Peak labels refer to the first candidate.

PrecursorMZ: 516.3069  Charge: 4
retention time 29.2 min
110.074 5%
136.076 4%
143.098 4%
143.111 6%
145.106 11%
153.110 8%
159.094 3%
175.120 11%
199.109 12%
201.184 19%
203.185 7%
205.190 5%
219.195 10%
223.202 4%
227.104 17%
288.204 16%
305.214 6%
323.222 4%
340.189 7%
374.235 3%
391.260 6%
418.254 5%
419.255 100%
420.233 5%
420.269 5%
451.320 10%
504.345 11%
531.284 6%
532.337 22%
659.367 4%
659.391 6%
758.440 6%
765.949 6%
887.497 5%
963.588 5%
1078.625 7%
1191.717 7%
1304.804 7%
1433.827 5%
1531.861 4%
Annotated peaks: 175.120 = y1 +R, 288.204 = y2 +L, 531.284 = y4 +NE, 963.588 = y5 +K[iTRAQ8plex], 1078.625 = y6 +D, 1191.717 = y7 +I, 1304.804 = y8 +L, 1433.827 = y9 +E, 765.949 = y10++ +P, 419.255 = b1 +[iTRAQ8plex]-N, 532.337 = b2 +L, 758.440 = b4 +PE, 391.260 = a1, 504.345 = a2, 199.109 = PE-CO internal, 227.104 = PE internal, 340.189 = LPE internal, 305.214 = whole tag
Proposed sequence: [iTRAQ8plex]-NLPELIDK[iTRAQ8plex]NELR (confident)
Mods: an iTRAQ 8-plex tag on the N-terminus and an iTRAQ 8-plex tag on K8 | Bond coverage: 10 of 11 | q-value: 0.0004 | Protein match: Indoleamine 2,3-dioxygenase 1 (IDO1, A0ABI7ZWV3) | Protein positions: 49-60 | Taxon: Felis catus

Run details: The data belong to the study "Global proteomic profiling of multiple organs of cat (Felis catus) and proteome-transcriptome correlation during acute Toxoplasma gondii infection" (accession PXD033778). Species: Felis catus. Recorded for this sample: time: 7 days post-infection. enzyme=trypsin. The data come from TripleTOF 5600.